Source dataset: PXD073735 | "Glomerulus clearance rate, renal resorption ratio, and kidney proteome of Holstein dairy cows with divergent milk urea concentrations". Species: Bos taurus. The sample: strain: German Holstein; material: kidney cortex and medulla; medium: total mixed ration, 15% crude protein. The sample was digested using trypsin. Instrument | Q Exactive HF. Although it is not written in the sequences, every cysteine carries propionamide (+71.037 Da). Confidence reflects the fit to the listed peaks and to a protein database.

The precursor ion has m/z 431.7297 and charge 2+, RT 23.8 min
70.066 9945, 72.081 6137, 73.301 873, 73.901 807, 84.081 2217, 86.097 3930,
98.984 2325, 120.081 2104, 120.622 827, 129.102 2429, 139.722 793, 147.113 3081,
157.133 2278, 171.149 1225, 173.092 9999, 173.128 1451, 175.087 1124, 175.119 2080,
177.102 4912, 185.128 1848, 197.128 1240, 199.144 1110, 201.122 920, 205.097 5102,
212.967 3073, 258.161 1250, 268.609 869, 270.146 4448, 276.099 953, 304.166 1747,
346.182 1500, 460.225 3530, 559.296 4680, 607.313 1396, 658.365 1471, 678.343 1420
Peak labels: 175.119: y1 +R, 346.182: y3 +GN, 460.225: y4 +N, 559.296: y5 +V, 658.365: y6 +V, 205.097: b2 +GF, 304.166: b3 +V, 177.102: a2, 72.081: immonium V, 120.081: immonium F
Best hit: GFVVNGNR
Assignment confidence: very strong
Could also be: none close
Chemical formula: C37H59N13O11 | Bonds covered: 5 of 7 | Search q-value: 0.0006 | Protein: NADH dehydrogenase [ubiquinone] 1 alpha subcomplex assembly factor 3 (NDUFAF3, Q2HJI2) | Measured neutral mass: 861.445 Da | Order not shown by the fragments: G1-F2, G6-N7